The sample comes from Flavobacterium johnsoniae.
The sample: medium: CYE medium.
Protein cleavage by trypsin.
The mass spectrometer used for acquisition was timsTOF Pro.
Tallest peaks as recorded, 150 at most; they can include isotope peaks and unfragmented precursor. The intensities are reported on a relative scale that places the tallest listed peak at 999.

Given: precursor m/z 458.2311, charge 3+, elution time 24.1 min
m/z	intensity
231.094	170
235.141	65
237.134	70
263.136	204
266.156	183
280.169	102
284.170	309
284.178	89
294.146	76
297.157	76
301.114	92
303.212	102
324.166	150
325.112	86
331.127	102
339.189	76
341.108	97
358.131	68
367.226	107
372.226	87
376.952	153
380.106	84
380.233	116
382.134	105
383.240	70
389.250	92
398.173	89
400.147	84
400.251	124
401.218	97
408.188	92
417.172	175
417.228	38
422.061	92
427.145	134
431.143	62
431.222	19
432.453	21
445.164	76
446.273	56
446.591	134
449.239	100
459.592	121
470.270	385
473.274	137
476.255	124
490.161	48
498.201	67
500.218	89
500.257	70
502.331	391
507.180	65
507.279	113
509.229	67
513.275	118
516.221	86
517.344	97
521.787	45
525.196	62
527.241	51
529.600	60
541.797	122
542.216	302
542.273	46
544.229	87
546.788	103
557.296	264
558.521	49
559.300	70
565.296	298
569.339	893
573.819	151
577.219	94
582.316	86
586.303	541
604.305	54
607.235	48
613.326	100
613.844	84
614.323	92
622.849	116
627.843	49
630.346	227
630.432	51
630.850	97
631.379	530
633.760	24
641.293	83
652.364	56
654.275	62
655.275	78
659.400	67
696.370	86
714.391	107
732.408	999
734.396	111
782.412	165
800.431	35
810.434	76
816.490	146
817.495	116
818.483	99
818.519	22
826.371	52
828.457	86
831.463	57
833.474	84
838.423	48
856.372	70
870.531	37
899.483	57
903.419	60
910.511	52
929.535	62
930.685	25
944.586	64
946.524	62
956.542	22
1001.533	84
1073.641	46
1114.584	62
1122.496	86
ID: SGGENPVYVSVHK
ID confidence: secure
Not ruled out: none in contention
Matched intensity: 33% | Bond coverage: 9 of 12 | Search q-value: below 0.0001 | From protein: 6-phosphogluconolactonase (Fjoh_4700, A5FAR3) | Organism: Flavobacterium johnsoniae | Measured neutral mass: 1371.671 Da | Order taken from the database: S1-G3, H12-K13
Interpreted peaks:
ion	m/z
y2	284.170
GEN internal	301.114
SVH internal	324.166
b4	331.127
GGEN internal	358.131
y3	383.240
a5	417.172
b5	445.164
VYVS internal	449.239
y4	470.270
y9-NH3(2+)	513.275
y9(2+)	521.787
b6-NH3	525.196
b6	542.216
y5	569.339
y10(2+)	586.303
b7	641.293
y6-H2O	714.391
y6	732.408
y7	831.463
b9	903.419
y8-H2O	910.511
Probably co-isolated: KIGEEGKELLTR (3+), giving y3 389.250, y4 502.331, y5 631.379, y7 816.490